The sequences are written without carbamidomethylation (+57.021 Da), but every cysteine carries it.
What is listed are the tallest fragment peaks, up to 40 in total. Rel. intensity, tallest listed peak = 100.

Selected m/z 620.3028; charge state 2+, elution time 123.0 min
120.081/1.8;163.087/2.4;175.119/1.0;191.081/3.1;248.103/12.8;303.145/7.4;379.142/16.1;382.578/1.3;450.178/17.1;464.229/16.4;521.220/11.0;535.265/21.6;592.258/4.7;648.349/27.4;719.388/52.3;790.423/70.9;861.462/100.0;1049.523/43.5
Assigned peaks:
- 175.119: y1 +R
- 464.229: y4 +GTM
- 535.265: y5 +A
- 648.349: y6 +L
- 719.388: y7 +A
- 790.423: y8 +A
- 861.462: y9 +A
- 1049.523: y11 +GM
- 191.081: b1 +[Carbamyl]-F
- 248.103: b2 +G
- 379.142: b3 +M
- 450.178: b4 +A
- 521.220: b5 +A
- 592.258: b6 +A
- 163.087: a1
- 120.081: immonium F
Candidate: [Carbamyl]-FGMAAALAGTMR (0.90)
Mods: carbamylation on the N-terminus; Theoretical neutral mass: 1238.5900 Da; Mass error: +0.8 ppm; Explained intensity: 98%; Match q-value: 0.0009; Source protein: Very long-chain specific acyl-CoA dehydrogenase, mitochondrial (ACADVL, P49748); Order taken from the database: G9-M11

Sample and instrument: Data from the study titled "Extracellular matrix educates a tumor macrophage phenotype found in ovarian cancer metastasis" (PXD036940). Species: Homo sapiens. Decellularized tissue sections; ECM enriched, solubilized in 8 M urea, reduced, alkylated, Lys-C and trypsin digested; label-free nanoUPLC-MS/MS (Orbitrap), Mascot search. Proteins were cut into peptides with trypsin. Source instrument: Q Exactive.